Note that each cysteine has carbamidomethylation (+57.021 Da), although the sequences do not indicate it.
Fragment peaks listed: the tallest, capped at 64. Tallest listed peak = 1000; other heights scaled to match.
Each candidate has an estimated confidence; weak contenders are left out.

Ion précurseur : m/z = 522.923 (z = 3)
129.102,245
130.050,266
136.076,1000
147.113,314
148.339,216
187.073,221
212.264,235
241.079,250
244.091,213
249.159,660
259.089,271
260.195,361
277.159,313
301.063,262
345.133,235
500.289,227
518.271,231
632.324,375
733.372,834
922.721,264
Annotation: y1 147.113 | y2 260.195 | y5 632.324 | y6 733.372 | y1-H2O 129.102 | a2 249.159 | int EG 187.073 | int NE 244.091 | imm Y 136.076
Assignment: YLEGEEITNEELK
Chance of being right: 90%
PTMs: none
Formula: C68H107N15O27
Calculated mass: 1565.7461 Da
From protein: Elongation factor G (fusA, Q04MH7)
Taxon: Streptococcus pneumoniae
Observed mass: 1565.747 Da
Order not fixed by the main ion series: Y1-I7, N9-E11

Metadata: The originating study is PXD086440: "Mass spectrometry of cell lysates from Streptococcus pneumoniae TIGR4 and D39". Species listed for the study: Streptococcus pneumoniae TIGR4 and Streptococcus pneumoniae D39. Sample conditions: strain: D39; genotype: wild type; material: cell lysate; extract: size-exclusion fractions 4-5, >10 kDa, SDS-PAGE band. Proteins were proteolysed with trypsin. The peptides were measured on Q Exactive HF.